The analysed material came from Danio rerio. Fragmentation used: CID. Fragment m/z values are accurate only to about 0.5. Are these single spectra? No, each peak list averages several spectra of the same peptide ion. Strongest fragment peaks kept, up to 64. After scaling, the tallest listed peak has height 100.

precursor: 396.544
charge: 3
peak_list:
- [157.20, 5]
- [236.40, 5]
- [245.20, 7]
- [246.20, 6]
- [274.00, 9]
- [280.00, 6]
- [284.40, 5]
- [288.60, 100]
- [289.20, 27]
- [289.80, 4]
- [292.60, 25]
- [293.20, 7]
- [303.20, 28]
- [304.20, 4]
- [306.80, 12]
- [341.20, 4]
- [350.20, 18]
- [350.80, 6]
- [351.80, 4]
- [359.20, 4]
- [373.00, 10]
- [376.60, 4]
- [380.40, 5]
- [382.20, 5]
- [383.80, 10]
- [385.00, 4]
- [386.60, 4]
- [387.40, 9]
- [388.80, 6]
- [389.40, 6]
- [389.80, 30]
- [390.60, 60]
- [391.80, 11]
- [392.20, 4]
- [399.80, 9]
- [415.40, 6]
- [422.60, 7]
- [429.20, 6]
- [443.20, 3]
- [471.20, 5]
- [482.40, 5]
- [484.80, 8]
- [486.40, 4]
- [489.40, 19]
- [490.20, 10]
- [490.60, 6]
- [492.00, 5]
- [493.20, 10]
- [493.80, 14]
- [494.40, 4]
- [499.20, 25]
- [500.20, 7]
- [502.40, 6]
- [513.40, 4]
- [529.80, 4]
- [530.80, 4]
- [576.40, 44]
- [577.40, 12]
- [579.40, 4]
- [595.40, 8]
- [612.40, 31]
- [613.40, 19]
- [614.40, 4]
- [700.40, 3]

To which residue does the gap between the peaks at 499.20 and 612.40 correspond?
A difference of 113.20 is observed; it matches leucine or isoleucine (L/I), residue mass 113.08.

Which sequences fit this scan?
ALQEGISWQR
Est. probability: 0.99

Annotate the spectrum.
288.60 [y4^2+], 303.20 [y2], 306.80 [b6^2+], 350.20 [b7^2+], 390.60 [parent-H2O^3+], 489.40 [y3], 499.20 [b5], 500.20 [b5 M+1], 576.40 [y4], 577.40 [y4 M+1], 612.40 [b6]